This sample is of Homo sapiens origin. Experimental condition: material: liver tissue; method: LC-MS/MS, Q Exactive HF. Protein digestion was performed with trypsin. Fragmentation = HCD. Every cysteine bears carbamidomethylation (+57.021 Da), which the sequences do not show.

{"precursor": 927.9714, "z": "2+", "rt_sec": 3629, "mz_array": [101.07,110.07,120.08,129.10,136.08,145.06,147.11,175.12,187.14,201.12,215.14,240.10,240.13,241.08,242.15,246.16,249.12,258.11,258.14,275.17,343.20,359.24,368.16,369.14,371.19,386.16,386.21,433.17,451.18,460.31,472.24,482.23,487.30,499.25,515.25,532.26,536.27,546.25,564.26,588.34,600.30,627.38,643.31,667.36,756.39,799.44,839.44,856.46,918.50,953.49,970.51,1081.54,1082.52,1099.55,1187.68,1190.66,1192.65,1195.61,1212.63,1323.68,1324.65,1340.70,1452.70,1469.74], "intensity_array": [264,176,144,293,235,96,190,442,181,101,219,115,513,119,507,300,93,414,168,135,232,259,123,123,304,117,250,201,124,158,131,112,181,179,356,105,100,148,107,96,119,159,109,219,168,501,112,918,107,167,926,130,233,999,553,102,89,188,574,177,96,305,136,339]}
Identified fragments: 1099.55 -> y10, 970.51 -> y9, 856.46 -> y8, 1212.63 -> y11, 240.13 -> b2-H2O, 242.15 -> internal-LQ, 799.44 -> y7, 175.12 -> y1, 258.11 -> internal-QE, 515.25 -> b4, 1469.74 -> y13, 1340.70 -> y12, 371.19 -> internal-LQE, 246.16 -> y2, 101.07 -> immonium Q, 359.24 -> y3, 1082.52 -> y10-NH3, 343.20 -> internal-TQL, 1195.61 -> y11-NH3, 487.30 -> y4, 499.25 -> internal-LQEQ, 1323.68 -> y12-NH3, 756.39 -> b6, 258.14 -> b2, 1452.70 -> y13-NH3, 1081.54 -> y10-H2O, 240.10 -> internal-QE-H2O, 839.44 -> y8-NH3, 643.31 -> b5, 145.06 -> b1, 588.34 -> y5
Peptide: [Carbamyl]-TLQEQLENGPNTQLAR
How sure: 0.99
Mods: carbamylation on the N-terminus
Formula: C76H127N25O29
Protein: Ribosome-binding protein 1 (RRBP1, Q9P2E9)
Order taken from the database: P10-N11